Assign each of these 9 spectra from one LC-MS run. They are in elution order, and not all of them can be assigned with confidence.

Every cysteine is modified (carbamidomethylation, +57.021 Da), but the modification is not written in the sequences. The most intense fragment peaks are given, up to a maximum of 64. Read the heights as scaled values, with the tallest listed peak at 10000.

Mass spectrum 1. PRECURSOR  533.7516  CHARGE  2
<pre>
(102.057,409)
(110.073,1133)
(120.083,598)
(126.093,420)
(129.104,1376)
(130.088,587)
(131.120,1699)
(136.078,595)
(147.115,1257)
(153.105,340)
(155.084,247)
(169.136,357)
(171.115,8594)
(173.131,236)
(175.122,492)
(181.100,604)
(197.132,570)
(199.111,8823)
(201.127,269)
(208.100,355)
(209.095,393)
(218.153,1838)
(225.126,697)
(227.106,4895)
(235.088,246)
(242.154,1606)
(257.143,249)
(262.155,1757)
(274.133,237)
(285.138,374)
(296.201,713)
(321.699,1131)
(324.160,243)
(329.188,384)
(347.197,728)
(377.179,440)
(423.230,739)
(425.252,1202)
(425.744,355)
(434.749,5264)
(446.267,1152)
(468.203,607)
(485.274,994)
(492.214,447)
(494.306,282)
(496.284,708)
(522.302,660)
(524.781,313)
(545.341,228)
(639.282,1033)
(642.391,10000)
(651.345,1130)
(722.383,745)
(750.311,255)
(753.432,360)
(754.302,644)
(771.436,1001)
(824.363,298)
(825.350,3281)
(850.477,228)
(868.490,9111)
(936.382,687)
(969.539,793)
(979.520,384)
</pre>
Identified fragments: 175.122 -> y1 +R; 262.155 -> y2 +S; 492.214 -> y4 +DN(deam); 639.282 -> y5 +F; 825.350 -> y7 +AD; 242.154 -> b2 +LQ; 936.382 -> y8-17; 468.203 -> y8-18(2+); 225.126 -> b2-17; 120.083 -> imm F
Possible identities:
#1 LQADFDN(deam)SR 90%
Elemental formula: C44H67N13O18
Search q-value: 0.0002
Protein match: Protein GrpE (grpE, A0A1D2LDY7)

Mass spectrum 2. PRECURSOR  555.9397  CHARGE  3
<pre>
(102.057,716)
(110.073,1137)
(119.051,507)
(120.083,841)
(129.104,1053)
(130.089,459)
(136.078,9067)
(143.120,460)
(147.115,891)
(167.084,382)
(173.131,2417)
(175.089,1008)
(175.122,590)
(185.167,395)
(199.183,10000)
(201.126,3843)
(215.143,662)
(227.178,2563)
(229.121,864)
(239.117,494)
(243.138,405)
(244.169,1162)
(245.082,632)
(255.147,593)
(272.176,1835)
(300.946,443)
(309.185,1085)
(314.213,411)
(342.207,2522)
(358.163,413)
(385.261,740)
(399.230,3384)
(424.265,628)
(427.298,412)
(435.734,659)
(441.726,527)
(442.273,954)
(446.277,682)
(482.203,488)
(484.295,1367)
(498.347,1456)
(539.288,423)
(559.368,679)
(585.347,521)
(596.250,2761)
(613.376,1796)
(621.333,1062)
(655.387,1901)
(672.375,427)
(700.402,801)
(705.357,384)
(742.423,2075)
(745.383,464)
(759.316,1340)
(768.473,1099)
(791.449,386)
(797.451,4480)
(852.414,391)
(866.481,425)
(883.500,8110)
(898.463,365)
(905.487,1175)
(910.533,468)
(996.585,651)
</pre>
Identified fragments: 175.122 -> y1 +R; 272.176 -> y2 +P; 385.261 -> y3 +I; 498.347 -> y4 +L; 613.376 -> y5 +D; 742.423 -> y6 +E; 905.487 -> y7 +Y; 239.117 -> b2 +HT; 482.203 -> b4 +EN; 596.250 -> b5 +N; 759.316 -> b6 +Y; 255.147 -> y2-17; 342.207 -> int. DLI; 358.163 -> int. EDL; 102.057 -> imm E; 110.073 -> imm H; 136.078 -> imm Y
Possible identities:
#1 HTENNYYEDLIPR isolated at M+2 99%
Elemental formula: C73H106N20O25
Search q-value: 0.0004
Protein match: Aspartate carbamoyltransferase (pyrB, A0A1D2LD53)

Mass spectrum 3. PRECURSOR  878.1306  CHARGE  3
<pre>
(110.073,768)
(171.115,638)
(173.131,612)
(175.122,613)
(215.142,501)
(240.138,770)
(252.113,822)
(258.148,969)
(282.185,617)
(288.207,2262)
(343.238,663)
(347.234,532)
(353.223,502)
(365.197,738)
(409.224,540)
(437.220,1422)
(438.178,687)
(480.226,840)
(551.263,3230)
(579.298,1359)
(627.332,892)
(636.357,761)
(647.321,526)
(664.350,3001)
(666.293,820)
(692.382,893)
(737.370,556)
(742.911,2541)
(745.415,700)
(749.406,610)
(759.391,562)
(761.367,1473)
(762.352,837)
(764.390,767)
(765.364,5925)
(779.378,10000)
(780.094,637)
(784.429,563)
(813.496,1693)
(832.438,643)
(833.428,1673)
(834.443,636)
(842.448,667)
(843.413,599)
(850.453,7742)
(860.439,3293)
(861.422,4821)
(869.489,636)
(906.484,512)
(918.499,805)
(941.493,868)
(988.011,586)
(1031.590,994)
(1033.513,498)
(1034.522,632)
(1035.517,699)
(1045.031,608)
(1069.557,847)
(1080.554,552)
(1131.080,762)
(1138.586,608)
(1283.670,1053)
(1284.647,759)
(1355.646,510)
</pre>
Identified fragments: 175.122 -> y1 +R; 288.207 -> y2 +I; 627.332 -> y5 +HSD; 941.493 -> y8 +SQV; 1069.557 -> y9 +Q; 842.448 -> y15(2+); 906.484 -> y16(2+) +Q; 988.011 -> y17(2+) +Y; 1045.031 -> y18(2+) +N; 1080.554 -> y19(2+) +A; 1131.080 -> y20(2+) +T; 171.115 -> b2 +IG; 258.148 -> b3 +S; 240.138 -> b3-18; 353.223 -> b4-18; 110.073 -> imm H
Possible identities:
#1 IGSITANYQADTITIQSQVHSDIR isolated at M+1 99%
Elemental formula: C112H183N33O40
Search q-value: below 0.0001

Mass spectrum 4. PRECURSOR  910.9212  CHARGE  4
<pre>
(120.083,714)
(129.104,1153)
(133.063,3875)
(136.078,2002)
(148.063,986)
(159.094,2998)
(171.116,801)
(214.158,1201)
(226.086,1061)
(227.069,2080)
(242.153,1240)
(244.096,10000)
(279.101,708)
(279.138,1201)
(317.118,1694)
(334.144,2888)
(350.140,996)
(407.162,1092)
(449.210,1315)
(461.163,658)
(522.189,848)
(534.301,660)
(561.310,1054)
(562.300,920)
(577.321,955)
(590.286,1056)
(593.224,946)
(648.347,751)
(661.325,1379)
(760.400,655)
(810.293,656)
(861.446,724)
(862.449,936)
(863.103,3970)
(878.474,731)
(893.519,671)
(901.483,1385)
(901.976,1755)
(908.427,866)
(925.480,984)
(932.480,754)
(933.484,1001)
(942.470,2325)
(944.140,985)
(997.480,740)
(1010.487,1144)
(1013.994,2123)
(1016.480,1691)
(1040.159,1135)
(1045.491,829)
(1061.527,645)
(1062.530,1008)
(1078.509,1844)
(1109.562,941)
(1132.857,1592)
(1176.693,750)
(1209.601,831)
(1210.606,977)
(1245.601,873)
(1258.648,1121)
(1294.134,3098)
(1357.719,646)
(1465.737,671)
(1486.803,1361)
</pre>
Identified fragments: 577.321 -> y5; 908.427 -> y8 +TDD; 1045.491 -> y9 +H; 1013.994 -> y18(2+); 1245.601 -> y22(2+); 1294.134 -> y23(2+) +P; 863.103 -> y23(3+); 944.140 -> y25(3+) +GW; 997.480 -> y26(3+) +C; 1016.480 -> y27(3+) +G; 1040.159 -> y28(3+) +A; 1078.509 -> y29(3+) +D; 1132.857 -> y30(3+) +Y; 244.096 -> b2 +DQ; 407.162 -> b3 +Y; 522.189 -> b4 +D; 593.224 -> b5 +A; 810.293 -> b7 +GC; 226.086 -> b2-18; 227.069 -> b2-17; 171.116 -> int. VA; 279.101 -> int. YD; 350.140 -> int. YDA; 461.163 -> int. GCGW; 561.310 -> int. PSFTK; 120.083 -> imm F; 136.078 -> imm Y; 159.094 -> imm W
Possible identities:
#1 DQYDAGCGWPSFTKPINQTEVAEHTDDTLGMR isolated at M+1 90%
Elemental formula: C155H231N43O55S2
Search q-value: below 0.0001
Protein match: Peptide methionine sulfoxide reductase MsrB (msrB, A0A1D2L049)

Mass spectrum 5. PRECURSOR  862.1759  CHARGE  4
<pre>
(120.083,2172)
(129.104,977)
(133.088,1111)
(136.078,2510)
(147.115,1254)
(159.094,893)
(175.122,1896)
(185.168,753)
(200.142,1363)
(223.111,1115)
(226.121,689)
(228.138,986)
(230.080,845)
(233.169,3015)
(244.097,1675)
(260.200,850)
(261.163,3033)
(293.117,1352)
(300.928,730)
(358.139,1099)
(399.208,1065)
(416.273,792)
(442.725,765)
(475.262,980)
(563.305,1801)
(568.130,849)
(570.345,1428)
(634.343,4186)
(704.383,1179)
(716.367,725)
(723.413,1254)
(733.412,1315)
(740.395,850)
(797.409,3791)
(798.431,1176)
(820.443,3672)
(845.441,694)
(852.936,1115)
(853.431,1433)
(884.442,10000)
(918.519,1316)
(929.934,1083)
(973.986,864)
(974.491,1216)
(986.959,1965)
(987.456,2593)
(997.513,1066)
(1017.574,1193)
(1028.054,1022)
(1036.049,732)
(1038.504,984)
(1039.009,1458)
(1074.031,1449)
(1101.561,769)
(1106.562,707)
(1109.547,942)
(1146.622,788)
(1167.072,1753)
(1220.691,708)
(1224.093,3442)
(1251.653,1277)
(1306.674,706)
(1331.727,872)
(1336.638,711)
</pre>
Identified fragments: 175.122 -> y1 +R; 563.305 -> y4 +M(ox)QL; 634.343 -> y5 +A; 797.409 -> y6 +Y; 399.208 -> y6(2+); 884.442 -> y7 +S; 442.725 -> y7(2+); 261.163 -> b2 +IF; 475.262 -> b4 +VD; 845.441 -> b14(2+); 973.986 -> b16(2+) +QE; 1038.504 -> b17(2+) +E; 1074.031 -> b18(2+) +A; 1109.547 -> b19(2+) +A; 1167.072 -> b20(2+) +D; 1224.093 -> b21(2+) +N; 570.345 -> y5-64; 733.412 -> y6-64; 820.443 -> y7-64; 233.169 -> a2; 200.142 -> int. NI-28; 228.138 -> int. NI; 230.080 -> int. DN; 120.083 -> imm F; 136.078 -> imm Y; 974.491 -> b16(2+) M+1; 1039.009 -> b17(2+) M+1
Possible identities:
#1 IFVDPHIDYFTANRQEEAADNISYAM(ox)QLR isolated at M+2 85%
#2 IFVDPHIDYFTANRQEEAADN(deam)ISYAM(ox)QLR isolated at M+1 5%
The extra dalton could be deamidation or an isotope peak.
Elemental formula: C152H227N41O49S
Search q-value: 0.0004
Protein match: DNA-binding response regulator (BTBSAS_60094, A0A1D2KG87)

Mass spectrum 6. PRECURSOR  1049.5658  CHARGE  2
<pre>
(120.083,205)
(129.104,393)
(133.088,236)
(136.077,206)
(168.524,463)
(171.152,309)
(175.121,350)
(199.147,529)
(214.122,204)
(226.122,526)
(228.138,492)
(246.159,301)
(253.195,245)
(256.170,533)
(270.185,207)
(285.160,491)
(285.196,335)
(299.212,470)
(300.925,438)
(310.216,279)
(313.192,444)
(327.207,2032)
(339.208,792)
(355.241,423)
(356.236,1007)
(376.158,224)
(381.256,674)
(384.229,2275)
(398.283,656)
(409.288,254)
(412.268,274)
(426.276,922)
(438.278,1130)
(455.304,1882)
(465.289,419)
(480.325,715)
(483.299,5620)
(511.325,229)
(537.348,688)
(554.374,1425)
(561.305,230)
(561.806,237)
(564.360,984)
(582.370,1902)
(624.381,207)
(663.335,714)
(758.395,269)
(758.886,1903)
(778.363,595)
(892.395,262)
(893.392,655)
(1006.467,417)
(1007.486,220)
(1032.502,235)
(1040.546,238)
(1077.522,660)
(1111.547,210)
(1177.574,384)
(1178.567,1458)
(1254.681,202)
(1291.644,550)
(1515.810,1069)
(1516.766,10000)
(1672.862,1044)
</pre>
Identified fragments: 175.121 -> y1 +R; 246.159 -> y2 +A; 663.335 -> y6; 778.363 -> y7 +D; 893.392 -> y8 +N(deam); 1006.467 -> y9 +I; 1077.522 -> y10 +A; 1178.567 -> y11 +T; 1291.644 -> y12 +I; 1516.766 -> y14 +PQ; 758.886 -> y14(2+); 1672.862 -> y16 +GV; 199.147 -> b2 +VV; 270.185 -> b3 +A; 327.207 -> b4 +G; 426.276 -> b5 +V; 483.299 -> b6 +G; 582.370 -> b7 +V; 465.289 -> b6-18; 564.360 -> b7-18; 171.152 -> a2; 299.212 -> a4; 398.283 -> a5; 455.304 -> a6; 554.374 -> a7; 214.122 -> int. GVG; 226.122 -> int. PQ; 228.138 -> int. VAG; 256.170 -> int. VGV; 285.160 -> int. AGVG; 313.192 -> int. GVGV; 339.208 -> int. PQI; 438.278 -> int. VPQI; 624.381 -> int. PQITAI
Possible identities:
#1 VVAGVGVPQITAIN(deam)DCASVAR 99%
Elemental formula: C89H152N26O30S
Protein match: Inosine-5'-monophosphate dehydrogenase (guaB, A0A1D2KFH5)

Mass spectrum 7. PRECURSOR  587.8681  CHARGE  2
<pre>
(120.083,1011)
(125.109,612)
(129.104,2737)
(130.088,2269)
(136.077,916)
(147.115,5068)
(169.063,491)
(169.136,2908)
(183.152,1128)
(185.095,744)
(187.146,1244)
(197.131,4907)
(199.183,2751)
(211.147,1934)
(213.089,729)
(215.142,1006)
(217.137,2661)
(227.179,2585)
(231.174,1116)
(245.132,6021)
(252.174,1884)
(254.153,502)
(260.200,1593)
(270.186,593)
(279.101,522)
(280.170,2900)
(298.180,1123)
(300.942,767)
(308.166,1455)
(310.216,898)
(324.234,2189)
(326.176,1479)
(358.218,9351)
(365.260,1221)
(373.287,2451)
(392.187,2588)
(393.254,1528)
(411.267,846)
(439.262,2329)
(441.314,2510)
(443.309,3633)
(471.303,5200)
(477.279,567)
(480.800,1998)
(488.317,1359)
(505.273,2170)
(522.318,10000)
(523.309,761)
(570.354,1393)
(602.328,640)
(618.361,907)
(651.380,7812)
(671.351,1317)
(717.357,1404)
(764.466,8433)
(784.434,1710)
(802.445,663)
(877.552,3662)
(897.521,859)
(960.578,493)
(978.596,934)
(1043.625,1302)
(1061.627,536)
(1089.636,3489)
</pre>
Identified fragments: 147.115 -> y1 +K; 260.200 -> y2 +I; 373.287 -> y3 +L; 488.317 -> y4 +D; 651.380 -> y5 +Y; 764.466 -> y6 +I; 877.552 -> y7 +L; 480.800 -> y8(2+) +T(-h2o); 215.142 -> b2 +LT; 298.180 -> b3 +T(-h2o); 411.267 -> b4 +L; 802.445 -> b7 +IYD; 129.104 -> y1-18; 130.088 -> y1-17; 1043.625 -> y9-18; 522.318 -> y9-18(2+); 197.131 -> b2-18; 280.170 -> b3-18; 393.254 -> b4-18; 784.434 -> b7-18; 897.521 -> b8-18; 187.146 -> a2; 270.186 -> a3; 185.095 -> int. TT(-h2o); 199.183 -> int. LI-28; 227.179 -> int. LI; 279.101 -> int. YD; 310.216 -> int. T(-h2o)LI; 392.187 -> int. IYD; 505.273 -> int. LIYD; 136.077 -> imm Y
Possible identities:
#1 LTT(-h2o)LIYDLIK 60%
#2 LT(-h2o)TLIYDLIK 30%
The peaks do not settle the modification site.
Protein match: D-alanine aminotransferase (dat, A0A1D2L7U6)

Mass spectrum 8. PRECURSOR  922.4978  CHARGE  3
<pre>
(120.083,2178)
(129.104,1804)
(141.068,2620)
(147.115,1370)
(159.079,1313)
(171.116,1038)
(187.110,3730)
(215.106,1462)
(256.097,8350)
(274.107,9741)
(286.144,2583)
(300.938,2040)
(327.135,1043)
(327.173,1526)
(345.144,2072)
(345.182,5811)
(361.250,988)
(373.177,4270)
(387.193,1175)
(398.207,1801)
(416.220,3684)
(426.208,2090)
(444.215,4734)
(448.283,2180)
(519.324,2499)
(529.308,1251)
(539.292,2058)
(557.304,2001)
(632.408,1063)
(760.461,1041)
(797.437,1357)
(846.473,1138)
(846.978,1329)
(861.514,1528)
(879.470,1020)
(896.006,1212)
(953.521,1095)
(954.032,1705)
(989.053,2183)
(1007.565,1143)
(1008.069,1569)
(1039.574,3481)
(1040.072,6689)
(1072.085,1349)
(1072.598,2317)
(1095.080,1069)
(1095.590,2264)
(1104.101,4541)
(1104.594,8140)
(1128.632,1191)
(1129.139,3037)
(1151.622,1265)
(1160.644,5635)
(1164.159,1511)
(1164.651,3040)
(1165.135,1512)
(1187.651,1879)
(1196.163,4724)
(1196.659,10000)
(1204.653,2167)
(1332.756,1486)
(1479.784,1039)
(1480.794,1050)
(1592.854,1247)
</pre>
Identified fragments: 147.115 -> y1 +K; 361.250 -> y3 +TI; 448.283 -> y4 +S; 519.324 -> y5 +A; 632.408 -> y6 +I; 760.461 -> y7 +Q; 861.514 -> y8 +T; 1204.653 -> y11 +DDL; 1332.756 -> y12 +K; 1479.784 -> y13 +M(ox); 1592.854 -> y14 +L; 846.473 -> y15(2+) +V; 896.006 -> y16(2+) +V; 953.521 -> y17(2+) +D; 989.053 -> y18(2+) +A; 1039.574 -> y19(2+) +T; 1104.101 -> y20(2+) +E; 1160.644 -> y21(2+) +L; 1196.163 -> y22(2+) +A; 159.079 -> b2 +GT; 274.107 -> b3 +D; 373.177 -> b4 +V; 444.215 -> b5 +A; 557.304 -> b6 +L; 129.104 -> y1-18; 1072.598 -> y10-17; 1187.651 -> y11-17; 1007.565 -> y19-64(2+); 1095.080 -> y20-18(2+); 1095.590 -> y20-17(2+); 1128.632 -> y21-64(2+); 1151.622 -> y21-18(2+); 1164.159 -> y22-64(2+); 141.068 -> b2-18; 256.097 -> b3-18; 426.208 -> b5-18; 539.292 -> b6-18; 345.182 -> a4; 416.220 -> a5; 529.308 -> a6; 286.144 -> int. DVA; 387.193 -> int. TDVA; 846.978 -> y15(2+) M+1; 1008.069 -> y19-64(2+) M+1; 1040.072 -> y19(2+) M+1; 1104.594 -> y20(2+) M+1; 1129.139 -> y21-64(2+) M+1; 1164.651 -> y22-64(2+) M+1; 1196.659 -> y22(2+) M+1; 1480.794 -> y13 M+1
Possible identities:
#1 GTDVALETADVVLM(ox)KDDLTQIASTIK isolated at M+2 99%
Elemental formula: C118H203N29O44S
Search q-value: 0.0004

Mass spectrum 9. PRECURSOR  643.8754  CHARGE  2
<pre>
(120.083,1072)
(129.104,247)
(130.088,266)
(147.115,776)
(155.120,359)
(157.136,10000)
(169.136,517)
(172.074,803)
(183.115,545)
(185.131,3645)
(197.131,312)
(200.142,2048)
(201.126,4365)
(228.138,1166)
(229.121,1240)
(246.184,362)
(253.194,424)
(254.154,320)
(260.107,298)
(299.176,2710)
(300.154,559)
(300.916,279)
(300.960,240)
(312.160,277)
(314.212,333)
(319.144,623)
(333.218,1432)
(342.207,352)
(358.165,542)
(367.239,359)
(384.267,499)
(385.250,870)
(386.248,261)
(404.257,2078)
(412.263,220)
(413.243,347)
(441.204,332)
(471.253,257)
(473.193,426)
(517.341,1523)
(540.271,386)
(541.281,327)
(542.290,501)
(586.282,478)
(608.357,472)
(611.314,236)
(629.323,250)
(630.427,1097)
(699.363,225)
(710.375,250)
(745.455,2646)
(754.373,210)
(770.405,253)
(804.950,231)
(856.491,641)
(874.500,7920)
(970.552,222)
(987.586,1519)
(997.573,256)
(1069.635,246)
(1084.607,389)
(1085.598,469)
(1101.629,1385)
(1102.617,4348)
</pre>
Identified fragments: 147.115 -> y1 +K; 246.184 -> y2 +V; 333.218 -> y3 +S; 404.257 -> y4 +A; 517.341 -> y5 +I; 630.427 -> y6 +I; 745.455 -> y7 +D; 874.500 -> y8 +E; 987.586 -> y9 +I; 1102.617 -> y10 +N(deam); 608.357 -> y11(2+) +L; 185.131 -> b2 +AL; 413.243 -> b4 +N(deam)I; 542.290 -> b5 +E; 770.405 -> b7 +DI; 129.104 -> y1-18; 130.088 -> y1-17; 386.248 -> y4-18; 856.491 -> y8-18; 970.552 -> y9-17; 1084.607 -> y10-18; 157.136 -> a2; 385.250 -> a4; 201.126 -> int. LN(deam)-28; 229.121 -> int. LN(deam); 342.207 -> int. LN(deam)I; 358.165 -> int. N(deam)IE; 471.253 -> int. LN(deam)IE; 473.193 -> int. N(deam)IED
Possible identities:
#1 ALN(deam)IEDIIASVK 99%
Elemental formula: C57H99N13O20
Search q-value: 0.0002
Protein match: Large ribosomal subunit protein bL12 (rplL, A0A1D2L462)

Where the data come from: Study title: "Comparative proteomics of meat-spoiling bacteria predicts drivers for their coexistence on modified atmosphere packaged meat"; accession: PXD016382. Protease for the digest: trypsin. Recorded with HCD fragmentation (instrument: Q Exactive HF-X).